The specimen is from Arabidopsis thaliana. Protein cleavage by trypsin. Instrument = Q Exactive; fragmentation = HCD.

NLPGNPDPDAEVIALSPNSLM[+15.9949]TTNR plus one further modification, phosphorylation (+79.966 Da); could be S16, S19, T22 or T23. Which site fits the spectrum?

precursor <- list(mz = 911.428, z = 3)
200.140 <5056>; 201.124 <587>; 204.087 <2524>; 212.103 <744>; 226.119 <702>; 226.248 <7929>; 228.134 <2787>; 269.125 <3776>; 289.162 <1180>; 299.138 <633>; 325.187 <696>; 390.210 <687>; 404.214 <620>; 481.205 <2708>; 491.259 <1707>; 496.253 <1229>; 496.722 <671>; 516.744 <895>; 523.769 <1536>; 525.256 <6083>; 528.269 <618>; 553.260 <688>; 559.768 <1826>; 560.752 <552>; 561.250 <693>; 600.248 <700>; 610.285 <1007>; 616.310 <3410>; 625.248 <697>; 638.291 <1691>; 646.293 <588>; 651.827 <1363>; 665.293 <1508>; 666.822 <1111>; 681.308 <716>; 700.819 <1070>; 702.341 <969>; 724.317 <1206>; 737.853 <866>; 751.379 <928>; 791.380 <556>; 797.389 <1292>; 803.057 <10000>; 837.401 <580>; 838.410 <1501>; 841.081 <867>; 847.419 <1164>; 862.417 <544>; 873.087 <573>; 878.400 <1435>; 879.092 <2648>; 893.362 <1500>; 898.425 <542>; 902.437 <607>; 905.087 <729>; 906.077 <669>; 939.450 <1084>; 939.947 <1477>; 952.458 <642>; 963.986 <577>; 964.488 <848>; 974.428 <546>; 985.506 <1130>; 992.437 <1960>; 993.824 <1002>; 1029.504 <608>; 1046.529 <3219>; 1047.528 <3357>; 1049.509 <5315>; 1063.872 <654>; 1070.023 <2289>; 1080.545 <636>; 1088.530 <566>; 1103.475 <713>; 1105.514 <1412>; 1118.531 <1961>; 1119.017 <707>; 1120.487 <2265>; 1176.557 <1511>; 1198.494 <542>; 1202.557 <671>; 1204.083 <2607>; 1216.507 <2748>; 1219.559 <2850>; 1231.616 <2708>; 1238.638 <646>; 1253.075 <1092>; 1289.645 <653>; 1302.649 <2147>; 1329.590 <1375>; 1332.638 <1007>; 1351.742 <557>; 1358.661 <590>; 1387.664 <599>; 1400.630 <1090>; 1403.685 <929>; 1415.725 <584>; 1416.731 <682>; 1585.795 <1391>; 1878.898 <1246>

The observation of y(9)^2 at 525.256, y(7) at 838.410 and y(9) at 1049.509 is consistent with S16 and inconsistent with S19. S16 fits y(4) at 491.259, y(9)^2 at 525.256 and y(9) at 1049.509; the alternative, T22, fails to. Putting the modification on S16 matches y(4) at 491.259, y(9)^2 at 525.256 and y(9) at 1049.509; putting it on T23 does not. The modified residue is S16: NLPGNPDPDAEVIALS[+79.9663]PNSLM[+15.9949]TTNR.

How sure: 0.99
Marked peaks:
  200.140 a(2)
  201.124 internal-SL
  212.103 internal-NP
  228.134 b(2)
  269.125 internal-PGN
  289.162 y(2)
  299.138 internal-PNS
  325.187 b(3)
  390.210 y(3)
  481.205 internal-PGNPD
  491.259 y(4)
  496.253 b(5)
  516.744 y(9)-NH3^2
  525.256 y(9)^2
  559.768 y(10)-H3PO4^2
  600.248 y(10)-NH3^2
  616.310 y(11)-H3PO4^2
  625.248 internal-PDPDAE
  638.291 y(5)
  651.827 y(12)-H3PO4^2
  665.293 y(11)^2
  700.819 y(12)^2
  751.379 y(6)
  838.410 y(7)
  862.417 y(15)-H2O^2
  898.425 y(16)-NH3^2
  952.458 y(8)
  963.986 y(18)-H3PO4^2
  964.488 y(18)-H3PO4^2+i
  974.428 b(10)-NH3
  985.506 y(9)-CH4SO
  1049.509 y(9)
  1070.023 y(20)-H3PO4^2
  1103.475 b(11)-NH3
  1118.531 y(10)-H3PO4
  1119.017 y(20)^2
  1120.487 b(11)
  1198.494 y(10)-H2O
  1204.083 y(23)-H3PO4^2
  1216.507 y(10)
  1219.559 b(12)
  1231.616 y(11)-H3PO4
  1253.075 y(23)^2
  1302.649 y(12)-H3PO4
  1329.590 y(11)
  1332.638 b(13)
  1400.630 y(12)
  1403.685 b(14)
  1415.725 y(13)-H3PO4
  1416.731 y(13)-H3PO4+i
  1585.795 b(16)-H3PO4